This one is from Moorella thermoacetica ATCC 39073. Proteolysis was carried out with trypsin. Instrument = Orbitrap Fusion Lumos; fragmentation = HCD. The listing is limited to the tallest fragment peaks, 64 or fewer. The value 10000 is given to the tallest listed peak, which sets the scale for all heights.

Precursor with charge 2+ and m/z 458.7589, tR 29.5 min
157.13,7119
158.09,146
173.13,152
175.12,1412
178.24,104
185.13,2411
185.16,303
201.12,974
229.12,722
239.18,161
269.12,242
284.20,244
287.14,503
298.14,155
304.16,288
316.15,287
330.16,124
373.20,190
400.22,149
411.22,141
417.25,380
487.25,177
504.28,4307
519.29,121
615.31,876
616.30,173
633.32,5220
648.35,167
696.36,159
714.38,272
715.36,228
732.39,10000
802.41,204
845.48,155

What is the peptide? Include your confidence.
AIVESIER
Est. probability: 99%
Lower-ranked matches: none in contention

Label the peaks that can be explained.
157.13 -> a2 | 158.09 -> y1-NH3 | 173.13 -> int. SI-CO | 175.12 -> y1 | 185.13 -> b2 | 201.12 -> int. SI | 229.12 -> int. VE | 284.20 -> b3 | 287.14 -> y2-NH3 | 298.14 -> int. VES-H2O | 304.16 -> y2 | 316.15 -> int. VES | 330.16 -> int. ESI | 400.22 -> y3-NH3 | 417.25 -> y3 | 487.25 -> y4-NH3 | 504.28 -> y4 | 615.31 -> y5-H2O | 616.30 -> y5-NH3 | 633.32 -> y5 | 714.38 -> y6-H2O | 715.36 -> y6-NH3 | 732.39 -> y6

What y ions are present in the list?
y1, y2, y3, y4, y5 and y6.